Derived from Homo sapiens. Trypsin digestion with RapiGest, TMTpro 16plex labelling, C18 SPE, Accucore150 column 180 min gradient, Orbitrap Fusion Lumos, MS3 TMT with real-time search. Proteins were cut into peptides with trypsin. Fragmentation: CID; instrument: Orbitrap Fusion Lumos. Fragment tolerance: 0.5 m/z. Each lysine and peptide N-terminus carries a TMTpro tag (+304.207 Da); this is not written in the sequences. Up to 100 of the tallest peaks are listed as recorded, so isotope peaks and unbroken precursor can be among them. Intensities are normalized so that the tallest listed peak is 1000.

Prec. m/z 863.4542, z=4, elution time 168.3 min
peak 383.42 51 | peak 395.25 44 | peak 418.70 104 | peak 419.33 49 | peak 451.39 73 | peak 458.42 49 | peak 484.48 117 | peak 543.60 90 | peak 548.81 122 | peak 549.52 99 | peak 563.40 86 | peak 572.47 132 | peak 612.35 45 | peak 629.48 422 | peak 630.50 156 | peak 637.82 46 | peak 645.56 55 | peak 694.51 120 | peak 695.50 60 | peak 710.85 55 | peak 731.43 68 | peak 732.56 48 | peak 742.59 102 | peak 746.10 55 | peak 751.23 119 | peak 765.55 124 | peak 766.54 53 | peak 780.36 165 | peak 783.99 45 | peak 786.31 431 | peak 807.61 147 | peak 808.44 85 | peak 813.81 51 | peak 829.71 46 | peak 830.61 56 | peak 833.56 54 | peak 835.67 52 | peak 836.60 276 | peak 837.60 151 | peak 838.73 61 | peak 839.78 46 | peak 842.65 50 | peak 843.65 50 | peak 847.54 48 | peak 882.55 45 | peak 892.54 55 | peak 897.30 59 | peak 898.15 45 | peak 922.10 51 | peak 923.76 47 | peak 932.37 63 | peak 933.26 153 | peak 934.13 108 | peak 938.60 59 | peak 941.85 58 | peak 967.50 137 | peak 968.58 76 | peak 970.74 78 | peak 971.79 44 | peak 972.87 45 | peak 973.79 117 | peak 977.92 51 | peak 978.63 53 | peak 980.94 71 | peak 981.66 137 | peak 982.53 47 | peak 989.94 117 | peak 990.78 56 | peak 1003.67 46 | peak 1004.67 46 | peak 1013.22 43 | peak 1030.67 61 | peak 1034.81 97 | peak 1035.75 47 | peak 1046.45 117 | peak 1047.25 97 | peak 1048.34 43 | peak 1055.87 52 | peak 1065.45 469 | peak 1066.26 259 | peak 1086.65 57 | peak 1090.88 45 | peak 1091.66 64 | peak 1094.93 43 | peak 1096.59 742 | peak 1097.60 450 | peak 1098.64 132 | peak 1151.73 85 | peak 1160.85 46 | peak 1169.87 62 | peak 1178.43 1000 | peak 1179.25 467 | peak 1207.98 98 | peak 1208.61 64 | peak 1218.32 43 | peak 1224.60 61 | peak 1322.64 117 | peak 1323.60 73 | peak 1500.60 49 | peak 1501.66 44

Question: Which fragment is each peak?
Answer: y4 (458.42); y5 +N (572.47); y6 +G (629.48); y7 +L (742.59); y9 +DI (970.74); y20++ (1065.45); y22++ +PE (1178.43); b3 +EFL (694.51); b4 +A (765.55); b5 +A (836.60); b6 +M (967.50); b6++ (484.48); b7 +E (1096.59); b9 +PE (1322.64); b18++ (1091.66); b2-H2O (563.40); y6 M+1 (630.50); b3 M+1 (695.50); b4 M+1 (766.54); b6 M+1 (968.58); y9 M+1 (971.79); b7 M+1 (1097.60); b9 M+1 (1323.60)

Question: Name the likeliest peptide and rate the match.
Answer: EFLAAMEPEPAPAPAPEEWLDILGNGLLR - secure, 99%

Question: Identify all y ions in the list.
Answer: y4, y5, y6, y7, y9, y20 and y22.

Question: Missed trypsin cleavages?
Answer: No.